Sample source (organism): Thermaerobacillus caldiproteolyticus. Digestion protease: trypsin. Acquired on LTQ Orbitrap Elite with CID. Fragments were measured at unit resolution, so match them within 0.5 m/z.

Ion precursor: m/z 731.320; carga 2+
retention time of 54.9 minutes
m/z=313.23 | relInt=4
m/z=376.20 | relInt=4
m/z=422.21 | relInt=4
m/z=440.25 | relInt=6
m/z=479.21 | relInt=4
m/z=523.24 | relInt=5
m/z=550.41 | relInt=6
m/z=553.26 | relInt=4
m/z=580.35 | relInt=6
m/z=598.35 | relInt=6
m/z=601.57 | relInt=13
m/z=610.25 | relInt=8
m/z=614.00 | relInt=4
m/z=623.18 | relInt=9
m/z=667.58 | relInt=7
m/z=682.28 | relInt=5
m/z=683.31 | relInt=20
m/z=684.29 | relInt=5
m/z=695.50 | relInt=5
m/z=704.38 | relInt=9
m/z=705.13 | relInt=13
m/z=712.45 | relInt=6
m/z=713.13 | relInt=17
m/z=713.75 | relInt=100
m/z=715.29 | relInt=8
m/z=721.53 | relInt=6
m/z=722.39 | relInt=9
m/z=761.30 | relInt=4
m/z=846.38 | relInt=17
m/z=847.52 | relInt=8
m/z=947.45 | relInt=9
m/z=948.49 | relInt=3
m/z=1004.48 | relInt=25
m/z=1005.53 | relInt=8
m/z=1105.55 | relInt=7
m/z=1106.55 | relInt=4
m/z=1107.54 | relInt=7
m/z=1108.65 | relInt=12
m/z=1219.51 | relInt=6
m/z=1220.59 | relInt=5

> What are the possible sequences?
EINTGTYC[Carbamidomethyl]FDNK
Confidence in the match: 0.99
Not ruled out: n/a

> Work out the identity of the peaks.
1004.48 = y8, 683.31 = y5, 846.38 = y6, 947.45 = y7, 722.39 = p-H2O(2+), 1005.53 = y8 M+1, 610.25 = y10(2+), 847.52 = y6 M+1, 1105.55 = y9, 598.35 = b6-H2O, 1219.51 = y10, 440.25 = b4-H2O, 523.24 = y4, 684.29 = y5 M+1, 1220.59 = y10 M+1, 376.20 = y3, 1106.55 = y9 M+1, 761.30 = b7-H2O, 553.26 = y9(2+), 948.49 = y7 M+1